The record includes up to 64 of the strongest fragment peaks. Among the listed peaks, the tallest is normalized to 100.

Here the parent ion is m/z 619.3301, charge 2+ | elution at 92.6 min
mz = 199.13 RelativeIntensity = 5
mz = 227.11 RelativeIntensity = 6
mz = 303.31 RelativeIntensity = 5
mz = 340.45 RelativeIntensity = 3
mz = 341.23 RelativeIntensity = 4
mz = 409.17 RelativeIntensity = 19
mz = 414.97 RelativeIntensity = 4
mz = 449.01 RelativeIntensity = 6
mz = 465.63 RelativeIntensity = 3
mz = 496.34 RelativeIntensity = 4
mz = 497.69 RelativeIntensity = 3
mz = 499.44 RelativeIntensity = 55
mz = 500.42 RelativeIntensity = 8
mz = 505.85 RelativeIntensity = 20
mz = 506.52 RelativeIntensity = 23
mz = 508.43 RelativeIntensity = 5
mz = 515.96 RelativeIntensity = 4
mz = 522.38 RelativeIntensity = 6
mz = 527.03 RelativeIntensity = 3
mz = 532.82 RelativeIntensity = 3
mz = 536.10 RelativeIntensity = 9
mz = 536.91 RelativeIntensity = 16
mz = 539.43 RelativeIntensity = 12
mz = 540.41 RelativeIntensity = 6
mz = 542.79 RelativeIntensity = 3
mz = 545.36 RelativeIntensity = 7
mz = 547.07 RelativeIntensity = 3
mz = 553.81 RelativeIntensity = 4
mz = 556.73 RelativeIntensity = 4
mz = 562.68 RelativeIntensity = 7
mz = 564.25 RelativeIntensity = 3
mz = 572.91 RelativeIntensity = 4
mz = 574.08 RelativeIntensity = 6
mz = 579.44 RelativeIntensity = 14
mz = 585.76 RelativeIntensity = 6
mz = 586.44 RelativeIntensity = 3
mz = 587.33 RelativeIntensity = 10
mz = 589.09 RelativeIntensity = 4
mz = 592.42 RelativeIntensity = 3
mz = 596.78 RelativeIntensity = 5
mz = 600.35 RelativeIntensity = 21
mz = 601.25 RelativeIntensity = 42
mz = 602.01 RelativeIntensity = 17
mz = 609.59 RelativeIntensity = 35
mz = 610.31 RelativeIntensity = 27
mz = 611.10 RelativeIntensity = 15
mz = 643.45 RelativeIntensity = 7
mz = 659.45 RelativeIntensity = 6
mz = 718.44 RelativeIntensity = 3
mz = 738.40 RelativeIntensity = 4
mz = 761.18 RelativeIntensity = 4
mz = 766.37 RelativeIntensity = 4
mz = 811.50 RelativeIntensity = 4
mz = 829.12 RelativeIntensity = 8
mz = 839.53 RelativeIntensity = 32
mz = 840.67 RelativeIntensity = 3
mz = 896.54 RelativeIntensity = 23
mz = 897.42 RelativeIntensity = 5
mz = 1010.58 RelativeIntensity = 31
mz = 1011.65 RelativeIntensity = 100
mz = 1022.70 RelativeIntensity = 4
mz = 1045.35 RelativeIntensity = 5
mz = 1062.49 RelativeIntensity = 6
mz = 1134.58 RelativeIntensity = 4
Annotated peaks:
227.11,b_2+
409.17,y_3+
496.34,b_5+
506.52,y_9++
522.38,y_4+
579.44,y_5+
610.31,p-H2O++
659.45,b_6+
811.50,b_8-H2O+
839.53,y_7+
840.67,y_7+ isotope
896.54,y_8+
897.42,y_8+ isotope
1011.65,y_9+
Assignment: LIN(deam)GPYGIYAR [fairly high]
PTMs: deamidation on N3
Formula: C58H88N14O16
Calculated mass: 1236.6503 Da
Cleavages seen: 7 of 10
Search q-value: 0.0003
Observed mass: 1236.646 Da
Stretches of unproven order: Y9-R11

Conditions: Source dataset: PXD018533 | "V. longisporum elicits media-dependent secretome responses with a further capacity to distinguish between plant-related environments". The specimen is from Verticillium longisporum. The proteins underwent trypsin digestion. The instrument in this experiment was LTQ Orbitrap Velos; ions were fragmented by CID. Fragment m/z values are accurate only to about 0.5.